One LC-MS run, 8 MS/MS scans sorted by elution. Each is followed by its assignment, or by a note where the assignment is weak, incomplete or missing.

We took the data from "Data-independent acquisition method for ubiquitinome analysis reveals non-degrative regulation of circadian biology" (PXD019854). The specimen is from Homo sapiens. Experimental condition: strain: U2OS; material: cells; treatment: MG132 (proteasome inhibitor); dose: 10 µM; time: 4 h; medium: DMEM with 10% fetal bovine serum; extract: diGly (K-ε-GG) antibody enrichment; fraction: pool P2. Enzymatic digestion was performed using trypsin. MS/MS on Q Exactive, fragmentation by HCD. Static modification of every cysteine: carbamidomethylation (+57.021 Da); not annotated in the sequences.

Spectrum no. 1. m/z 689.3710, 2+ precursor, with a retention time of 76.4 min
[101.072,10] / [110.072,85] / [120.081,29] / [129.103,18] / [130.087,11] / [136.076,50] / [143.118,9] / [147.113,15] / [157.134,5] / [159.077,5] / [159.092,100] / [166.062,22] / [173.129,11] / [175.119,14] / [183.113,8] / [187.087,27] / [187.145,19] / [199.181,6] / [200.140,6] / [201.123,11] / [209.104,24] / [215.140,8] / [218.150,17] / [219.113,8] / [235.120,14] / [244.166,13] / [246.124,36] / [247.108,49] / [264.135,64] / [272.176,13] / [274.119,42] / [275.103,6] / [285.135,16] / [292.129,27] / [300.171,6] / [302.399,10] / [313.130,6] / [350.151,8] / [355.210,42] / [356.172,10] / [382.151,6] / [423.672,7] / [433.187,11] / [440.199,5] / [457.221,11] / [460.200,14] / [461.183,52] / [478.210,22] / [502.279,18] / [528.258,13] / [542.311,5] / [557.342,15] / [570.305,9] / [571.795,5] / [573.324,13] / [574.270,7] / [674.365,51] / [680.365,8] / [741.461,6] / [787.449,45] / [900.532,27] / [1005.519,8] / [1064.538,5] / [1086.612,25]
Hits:
1. QYWLITAFHAK 99%
Peaks accounted for:
[101.072,10] a1 / [110.072,85] Imm-H / [120.081,29] Imm-F / [129.103,18] y1-H2O / [130.087,11] y1-NH3 / [136.076,50] Imm-Y / [143.118,9] ? / [147.113,15] y1 / [157.134,5] ? / [159.077,5] ? / [159.092,100] Imm-W / [166.062,22] ? / [173.129,11] ? / [175.119,14] ? / [183.113,8] ? / [187.087,27] ? / [187.145,19] int IT-CO / [199.181,6] ? / [200.140,6] y2-H2O / [201.123,11] y2-NH3 / [209.104,24] int HA / [215.140,8] int IT / [218.150,17] y2 / [219.113,8] int AF / [235.120,14] ? / [244.166,13] ? / [246.124,36] ? / [247.108,49] ? / [264.135,64] a2 / [272.176,13] int WL-CO / [274.119,42] b2-H2O / [275.103,6] b2-NH3 / [285.135,16] int FH / [292.129,27] b2 / [300.171,6] int WL / [302.399,10] ? / [313.130,6] ? / [350.151,8] int YW / [355.210,42] y3 / [356.172,10] int AFH / [382.151,6] ? / [423.672,7] ? / [433.187,11] ? / [440.199,5] ? / [457.221,11] int TAFH / [460.200,14] b3-H2O / [461.183,52] b3-NH3 / [478.210,22] b3 / [502.279,18] y4 / [528.258,13] ? / [542.311,5] ? / [557.342,15] ? / [570.305,9] ? / [571.795,5] b9-H2O++ / [573.324,13] ? / [574.270,7] b4-NH3 / [674.365,51] y6 / [680.365,8] prec-H2O++ / [741.461,6] ? / [787.449,45] y7 / [900.532,27] y8 / [1005.519,8] b8-H2O / [1064.538,5] ? / [1086.612,25] y9

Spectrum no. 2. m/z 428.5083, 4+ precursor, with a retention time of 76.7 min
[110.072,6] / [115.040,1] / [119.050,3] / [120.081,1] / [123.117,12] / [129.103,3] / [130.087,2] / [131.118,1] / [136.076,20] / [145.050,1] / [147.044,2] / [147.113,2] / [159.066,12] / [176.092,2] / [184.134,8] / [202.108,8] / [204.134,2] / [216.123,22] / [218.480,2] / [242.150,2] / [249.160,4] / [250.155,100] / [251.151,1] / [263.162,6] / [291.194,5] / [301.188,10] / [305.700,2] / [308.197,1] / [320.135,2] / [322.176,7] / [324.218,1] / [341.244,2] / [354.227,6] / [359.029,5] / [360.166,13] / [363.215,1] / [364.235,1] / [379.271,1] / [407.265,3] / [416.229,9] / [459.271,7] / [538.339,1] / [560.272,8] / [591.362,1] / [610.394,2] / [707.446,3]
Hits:
1. YLQVHILHPPLVPGK 90%
Peaks accounted for:
[110.072,6] Imm-H / [115.040,1] ? / [119.050,3] ? / [120.081,1] ? / [123.117,12] ? / [129.103,3] y1-H2O / [130.087,2] y1-NH3 / [131.118,1] ? / [136.076,20] Imm-Y / [145.050,1] ? / [147.044,2] ? / [147.113,2] y1 / [159.066,12] ? / [176.092,2] ? / [184.134,8] ? / [202.108,8] ? / [204.134,2] y2 / [216.123,22] ? / [218.480,2] ? / [242.150,2] ? / [249.160,4] a2 / [250.155,100] ? / [251.151,1] ? / [263.162,6] ? / [291.194,5] ? / [301.188,10] y3 / [305.700,2] y6++ / [308.197,1] ? / [320.135,2] ? / [322.176,7] ? / [324.218,1] ? / [341.244,2] ? / [354.227,6] y7++ / [359.029,5] ? / [360.166,13] ? / [363.215,1] ? / [364.235,1] ? / [379.271,1] ? / [407.265,3] ? / [416.229,9] ? / [459.271,7] ? / [538.339,1] ? / [560.272,8] ? / [591.362,1] ? / [610.394,2] y6 / [707.446,3] y7

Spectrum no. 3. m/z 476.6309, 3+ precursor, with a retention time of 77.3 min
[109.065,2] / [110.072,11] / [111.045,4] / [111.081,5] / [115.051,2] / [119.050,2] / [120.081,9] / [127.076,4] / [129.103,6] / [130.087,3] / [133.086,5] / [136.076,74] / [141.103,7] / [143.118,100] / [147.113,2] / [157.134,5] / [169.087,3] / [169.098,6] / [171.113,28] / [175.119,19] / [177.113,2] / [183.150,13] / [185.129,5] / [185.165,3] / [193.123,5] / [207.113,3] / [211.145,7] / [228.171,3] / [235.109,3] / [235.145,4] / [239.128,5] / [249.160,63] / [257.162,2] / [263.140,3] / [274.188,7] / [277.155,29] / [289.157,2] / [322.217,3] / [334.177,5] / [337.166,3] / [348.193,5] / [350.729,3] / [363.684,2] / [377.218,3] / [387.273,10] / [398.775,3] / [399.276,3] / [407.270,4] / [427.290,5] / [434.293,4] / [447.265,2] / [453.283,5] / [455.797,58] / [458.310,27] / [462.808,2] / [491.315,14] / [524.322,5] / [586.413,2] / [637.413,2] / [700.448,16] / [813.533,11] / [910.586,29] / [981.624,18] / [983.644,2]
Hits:
1. AVYIAPLK(gg)ALVR 99%
Peaks accounted for:
[109.065,2] ? / [110.072,11] ? / [111.045,4] ? / [111.081,5] ? / [115.051,2] ? / [119.050,2] ? / [120.081,9] ? / [127.076,4] ? / [129.103,6] ? / [130.087,3] ? / [133.086,5] ? / [136.076,74] Imm-Y / [141.103,7] int AP-CO / [143.118,100] a2 / [147.113,2] ? / [157.134,5] int IA-CO / [169.087,3] ? / [169.098,6] int AP / [171.113,28] b2 / [175.119,19] y1 / [177.113,2] ? / [183.150,13] int PL-CO / [185.129,5] int IA / [185.165,3] ? / [193.123,5] ? / [207.113,3] ? / [211.145,7] int PL / [228.171,3] ? / [235.109,3] ? / [235.145,4] int VY-CO / [239.128,5] ? / [249.160,63] int YI-CO / [257.162,2] y2-NH3 / [263.140,3] int VY / [274.188,7] y2 / [277.155,29] int YI / [289.157,2] ? / [322.217,3] ? / [334.177,5] b3 / [337.166,3] ? / [348.193,5] int YIA / [350.729,3] y5++ / [363.684,2] ? / [377.218,3] ? / [387.273,10] y3 / [398.775,3] ? / [399.276,3] ? / [407.270,4] y6++ / [427.290,5] ? / [434.293,4] ? / [447.265,2] b4 / [453.283,5] int PLK(gg) / [455.797,58] y7++ / [458.310,27] y4 / [462.808,2] ? / [491.315,14] y8++ / [524.322,5] int APLK(gg) / [586.413,2] ? / [637.413,2] ? / [700.448,16] y5 / [813.533,11] y6 / [910.586,29] y7 / [981.624,18] y8 / [983.644,2] ?

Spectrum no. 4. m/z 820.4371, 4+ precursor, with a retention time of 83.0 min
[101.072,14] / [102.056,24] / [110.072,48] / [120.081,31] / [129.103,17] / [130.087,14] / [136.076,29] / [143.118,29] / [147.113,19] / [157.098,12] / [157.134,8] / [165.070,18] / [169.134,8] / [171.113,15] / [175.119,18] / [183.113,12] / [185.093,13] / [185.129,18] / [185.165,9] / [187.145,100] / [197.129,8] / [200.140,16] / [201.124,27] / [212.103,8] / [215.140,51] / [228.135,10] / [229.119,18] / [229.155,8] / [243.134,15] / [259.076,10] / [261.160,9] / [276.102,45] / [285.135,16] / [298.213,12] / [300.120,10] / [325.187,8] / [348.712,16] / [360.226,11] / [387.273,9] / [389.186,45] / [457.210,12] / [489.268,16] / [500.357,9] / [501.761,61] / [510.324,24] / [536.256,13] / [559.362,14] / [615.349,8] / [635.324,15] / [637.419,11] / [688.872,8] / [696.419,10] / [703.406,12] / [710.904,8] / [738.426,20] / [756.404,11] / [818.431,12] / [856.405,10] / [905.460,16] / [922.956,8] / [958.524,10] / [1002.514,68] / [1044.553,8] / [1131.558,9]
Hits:
1. GGM(ox)QIFVK(gg)TLTGKTITLEVEPSDTIENVK 70%
2. GGM(ox)QIFVKTLTGK(gg)TITLEVEPSDTIENVK 20%
Peaks accounted for, taking the likeliest candidate:
[101.072,14] Imm-Q / [102.056,24] Imm-E / [110.072,48] ? / [120.081,31] Imm-F / [129.103,17] y1-H2O / [130.087,14] y1-NH3 / [136.076,29] ? / [143.118,29] ? / [147.113,19] y1 / [157.098,12] ? / [157.134,8] ? / [165.070,18] ? / [169.134,8] ? / [171.113,15] ? / [175.119,18] ? / [183.113,12] ? / [185.093,13] ? / [185.129,18] ? / [185.165,9] ? / [187.145,100] ? / [197.129,8] ? / [200.140,16] ? / [201.124,27] ? / [212.103,8] ? / [215.140,51] ? / [228.135,10] ? / [229.119,18] ? / [229.155,8] y2-NH3 / [243.134,15] ? / [259.076,10] ? / [261.160,9] ? / [276.102,45] ? / [285.135,16] ? / [298.213,12] ? / [300.120,10] int PSD / [325.187,8] ? / [348.712,16] ? / [360.226,11] y3 / [387.273,9] ? / [389.186,45] int M(ox)QI / [457.210,12] ? / [489.268,16] y4 / [500.357,9] ? / [501.761,61] y9++ / [510.324,24] ? / [536.256,13] int M(ox)QIF / [559.362,14] ? / [615.349,8] ? / [635.324,15] ? / [637.419,11] ? / [688.872,8] ? / [696.419,10] ? / [703.406,12] y6 / [710.904,8] ? / [738.426,20] ? / [756.404,11] ? / [818.431,12] y7 / [856.405,10] ? / [905.460,16] y8 / [922.956,8] ? / [958.524,10] y17++ / [1002.514,68] y9 / [1044.553,8] ? / [1131.558,9] y10

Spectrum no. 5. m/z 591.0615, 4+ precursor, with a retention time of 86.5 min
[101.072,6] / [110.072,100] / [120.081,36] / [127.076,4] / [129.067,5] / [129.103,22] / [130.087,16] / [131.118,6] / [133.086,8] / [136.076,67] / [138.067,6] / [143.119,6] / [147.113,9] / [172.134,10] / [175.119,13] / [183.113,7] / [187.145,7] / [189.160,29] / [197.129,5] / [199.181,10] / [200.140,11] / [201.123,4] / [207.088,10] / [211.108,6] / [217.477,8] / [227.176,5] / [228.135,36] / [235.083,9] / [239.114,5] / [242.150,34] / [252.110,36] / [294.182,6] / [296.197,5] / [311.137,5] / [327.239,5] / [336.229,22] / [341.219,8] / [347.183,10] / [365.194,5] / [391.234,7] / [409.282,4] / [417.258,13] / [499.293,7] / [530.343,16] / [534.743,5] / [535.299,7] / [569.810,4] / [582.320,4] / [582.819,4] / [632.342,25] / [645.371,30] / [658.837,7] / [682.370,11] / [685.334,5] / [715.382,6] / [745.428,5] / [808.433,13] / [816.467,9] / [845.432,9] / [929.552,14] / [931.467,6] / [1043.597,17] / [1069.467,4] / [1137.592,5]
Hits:
1. AGLLQQALEHYTDLYDIK(gg)R 90%
Peaks accounted for:
[101.072,6] a2 / [110.072,100] Imm-H / [120.081,36] ? / [127.076,4] ? / [129.067,5] b2 / [129.103,22] ? / [130.087,16] ? / [131.118,6] ? / [133.086,8] ? / [136.076,67] Imm-Y / [138.067,6] ? / [143.119,6] ? / [147.113,9] ? / [172.134,10] ? / [175.119,13] y1 / [183.113,7] ? / [187.145,7] ? / [189.160,29] ? / [197.129,5] ? / [199.181,10] ? / [200.140,11] ? / [201.123,4] ? / [207.088,10] ? / [211.108,6] ? / [217.477,8] ? / [227.176,5] ? / [228.135,36] ? / [235.083,9] ? / [239.114,5] ? / [242.150,34] b3 / [252.110,36] ? / [294.182,6] ? / [296.197,5] ? / [311.137,5] ? / [327.239,5] ? / [336.229,22] ? / [341.219,8] ? / [347.183,10] ? / [365.194,5] ? / [391.234,7] ? / [409.282,4] ? / [417.258,13] y2 / [499.293,7] ? / [530.343,16] y3 / [534.743,5] ? / [535.299,7] ? / [569.810,4] ? / [582.320,4] ? / [582.819,4] ? / [632.342,25] ? / [645.371,30] y4 / [658.837,7] ? / [682.370,11] ? / [685.334,5] ? / [715.382,6] ? / [745.428,5] ? / [808.433,13] y5 / [816.467,9] ? / [845.432,9] ? / [929.552,14] ? / [931.467,6] y14-NH3++ / [1043.597,17] ? / [1069.467,4] ? / [1137.592,5] y8

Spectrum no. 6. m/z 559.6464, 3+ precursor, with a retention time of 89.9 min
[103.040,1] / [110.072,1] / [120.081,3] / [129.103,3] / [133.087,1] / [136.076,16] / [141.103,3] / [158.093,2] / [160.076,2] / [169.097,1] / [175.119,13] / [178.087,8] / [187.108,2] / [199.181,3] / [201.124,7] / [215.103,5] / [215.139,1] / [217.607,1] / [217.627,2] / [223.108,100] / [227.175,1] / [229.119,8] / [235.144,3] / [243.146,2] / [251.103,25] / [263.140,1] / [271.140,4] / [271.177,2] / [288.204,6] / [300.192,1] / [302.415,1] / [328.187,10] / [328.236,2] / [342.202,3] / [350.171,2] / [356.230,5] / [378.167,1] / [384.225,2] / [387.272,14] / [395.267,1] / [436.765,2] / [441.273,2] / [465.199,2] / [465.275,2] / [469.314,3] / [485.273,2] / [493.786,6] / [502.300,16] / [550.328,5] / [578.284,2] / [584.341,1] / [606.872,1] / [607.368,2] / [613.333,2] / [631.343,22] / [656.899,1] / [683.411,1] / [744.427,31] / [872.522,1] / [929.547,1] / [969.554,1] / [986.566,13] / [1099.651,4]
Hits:
1. SYVDLLK(gg)LEDVLR 99%
Peaks accounted for:
[103.040,1] ? / [110.072,1] ? / [120.081,3] ? / [129.103,3] ? / [133.087,1] ? / [136.076,16] Imm-Y / [141.103,3] ? / [158.093,2] y1-NH3 / [160.076,2] ? / [169.097,1] ? / [175.119,13] y1 / [178.087,8] ? / [187.108,2] int VD-CO / [199.181,3] int LL-CO / [201.124,7] int DL-CO / [215.103,5] int VD / [215.139,1] ? / [217.607,1] ? / [217.627,2] ? / [223.108,100] a2 / [227.175,1] int LL / [229.119,8] int DL / [235.144,3] int YV-CO / [243.146,2] ? / [251.103,25] b2 / [263.140,1] int YV / [271.140,4] ? / [271.177,2] y2-NH3 / [288.204,6] y2 / [300.192,1] ? / [302.415,1] ? / [328.187,10] int VDL / [328.236,2] int LK(gg)-CO / [342.202,3] int DLL / [350.171,2] b3 / [356.230,5] int LK(gg) / [378.167,1] int YVD / [384.225,2] ? / [387.272,14] y3 / [395.267,1] ? / [436.765,2] ? / [441.273,2] int VDLL / [465.199,2] b4 / [465.275,2] ? / [469.314,3] int LLK(gg) / [485.273,2] y4-NH3 / [493.786,6] y7++ / [502.300,16] y4 / [550.328,5] y8++ / [578.284,2] b5 / [584.341,1] int DLLK(gg) / [606.872,1] y9++ / [607.368,2] y9++ M+1 / [613.333,2] y5-H2O / [631.343,22] y5 / [656.899,1] ? / [683.411,1] ? / [744.427,31] y6 / [872.522,1] ? / [929.547,1] ? / [969.554,1] ? / [986.566,13] y7 / [1099.651,4] y8

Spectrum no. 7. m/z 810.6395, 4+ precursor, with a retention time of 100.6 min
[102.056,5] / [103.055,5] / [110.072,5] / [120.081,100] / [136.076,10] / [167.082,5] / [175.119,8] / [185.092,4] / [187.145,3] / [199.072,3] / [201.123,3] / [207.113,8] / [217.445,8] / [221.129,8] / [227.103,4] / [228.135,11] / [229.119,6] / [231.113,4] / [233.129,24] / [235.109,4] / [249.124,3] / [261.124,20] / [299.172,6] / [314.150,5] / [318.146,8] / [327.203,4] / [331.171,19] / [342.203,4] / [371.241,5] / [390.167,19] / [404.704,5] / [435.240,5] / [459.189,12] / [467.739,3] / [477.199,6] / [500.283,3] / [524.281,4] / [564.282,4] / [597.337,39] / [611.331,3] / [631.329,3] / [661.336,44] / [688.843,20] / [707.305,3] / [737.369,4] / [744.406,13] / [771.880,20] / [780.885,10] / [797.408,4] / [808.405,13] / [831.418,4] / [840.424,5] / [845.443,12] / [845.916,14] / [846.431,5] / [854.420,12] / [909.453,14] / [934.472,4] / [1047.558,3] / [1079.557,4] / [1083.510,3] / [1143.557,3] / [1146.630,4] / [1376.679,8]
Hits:
1. LNVFHWHLVDDPSFPYESFTFPELM(ox)R 99%
Peaks accounted for:
[102.056,5] Imm-E / [103.055,5] ? / [110.072,5] Imm-H / [120.081,100] Imm-F / [136.076,10] Imm-Y / [167.082,5] int PS-H2O / [175.119,8] y1 / [185.092,4] int PS / [187.145,3] ? / [199.072,3] ? / [201.123,3] ? / [207.113,8] int SF-CO / [217.445,8] ? / [221.129,8] int FT-CO / [227.103,4] int PE / [228.135,11] b2 / [229.119,6] ? / [231.113,4] int FT-H2O / [233.129,24] int PY-CO / [235.109,4] int SF / [249.124,3] int FT / [261.124,20] int PY / [299.172,6] y5-CH4SO++ / [314.150,5] ? / [318.146,8] ? / [327.203,4] b3 / [331.171,19] y5++ / [342.203,4] ? / [371.241,5] y3-CH4SO / [390.167,19] int PYE / [404.704,5] y6++ / [435.240,5] y3 / [459.189,12] ? / [467.739,3] b7++ / [477.199,6] int PYES / [500.283,3] y4-CH4SO / [524.281,4] b8++ / [564.282,4] y4 / [597.337,39] y5-CH4SO / [611.331,3] b5 / [631.329,3] b10++ / [661.336,44] y5 / [688.843,20] b11++ / [707.305,3] ? / [737.369,4] b12++ / [744.406,13] y6-CH4SO / [771.880,20] b13-H2O++ / [780.885,10] b13++ / [797.408,4] b6 / [808.405,13] y6 / [831.418,4] ? / [840.424,5] ? / [845.443,12] ? / [845.916,14] ? / [846.431,5] ? / [854.420,12] b14++ / [909.453,14] y7 / [934.472,4] b7 / [1047.558,3] b8 / [1079.557,4] y9-CH4SO / [1083.510,3] b18-H2O++ / [1143.557,3] y9 / [1146.630,4] b9 / [1376.679,8] b11

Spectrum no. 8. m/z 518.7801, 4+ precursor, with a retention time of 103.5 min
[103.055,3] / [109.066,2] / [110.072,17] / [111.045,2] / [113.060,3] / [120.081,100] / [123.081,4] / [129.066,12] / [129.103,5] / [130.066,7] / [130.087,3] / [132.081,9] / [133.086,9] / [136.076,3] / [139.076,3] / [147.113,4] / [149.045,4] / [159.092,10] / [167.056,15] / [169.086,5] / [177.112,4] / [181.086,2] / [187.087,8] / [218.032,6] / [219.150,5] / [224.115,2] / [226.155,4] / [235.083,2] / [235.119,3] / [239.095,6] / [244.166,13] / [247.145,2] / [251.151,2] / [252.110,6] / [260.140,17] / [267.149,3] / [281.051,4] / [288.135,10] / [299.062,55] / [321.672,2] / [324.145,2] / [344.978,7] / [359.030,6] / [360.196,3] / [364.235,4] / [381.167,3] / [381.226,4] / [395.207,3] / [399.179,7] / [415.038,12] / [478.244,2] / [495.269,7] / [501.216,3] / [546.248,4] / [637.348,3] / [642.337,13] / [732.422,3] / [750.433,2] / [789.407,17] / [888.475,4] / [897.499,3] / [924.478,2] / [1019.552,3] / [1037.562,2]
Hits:
1. TWLIHWSLFVFFNHPK 99%
Peaks accounted for:
[103.055,3] ? / [109.066,2] ? / [110.072,17] Imm-H / [111.045,2] ? / [113.060,3] ? / [120.081,100] Imm-F / [123.081,4] ? / [129.066,12] ? / [129.103,5] y1-H2O / [130.066,7] ? / [130.087,3] y1-NH3 / [132.081,9] ? / [133.086,9] ? / [136.076,3] ? / [139.076,3] ? / [147.113,4] y1 / [149.045,4] ? / [159.092,10] Imm-W / [167.056,15] ? / [169.086,5] ? / [177.112,4] ? / [181.086,2] ? / [187.087,8] ? / [218.032,6] ? / [219.150,5] int FV-CO / [224.115,2] int NH-CO / [226.155,4] y2-H2O / [235.083,2] ? / [235.119,3] int HP / [239.095,6] ? / [244.166,13] y2 / [247.145,2] int FV / [251.151,2] int IH / [252.110,6] int NH / [260.140,17] a2 / [267.149,3] ? / [281.051,4] ? / [288.135,10] b2 / [299.062,55] ? / [321.672,2] y5++ / [324.145,2] int HW / [344.978,7] ? / [359.030,6] ? / [360.196,3] ? / [364.235,4] int LIH / [381.167,3] ? / [381.226,4] y3 / [395.207,3] y6++ / [399.179,7] int FNH / [415.038,12] ? / [478.244,2] y4-NH3 / [495.269,7] y4 / [501.216,3] ? / [546.248,4] int FFNH / [637.348,3] ? / [642.337,13] y5 / [732.422,3] ? / [750.433,2] ? / [789.407,17] y6 / [888.475,4] y7 / [897.499,3] ? / [924.478,2] b7 / [1019.552,3] b8-H2O / [1037.562,2] b8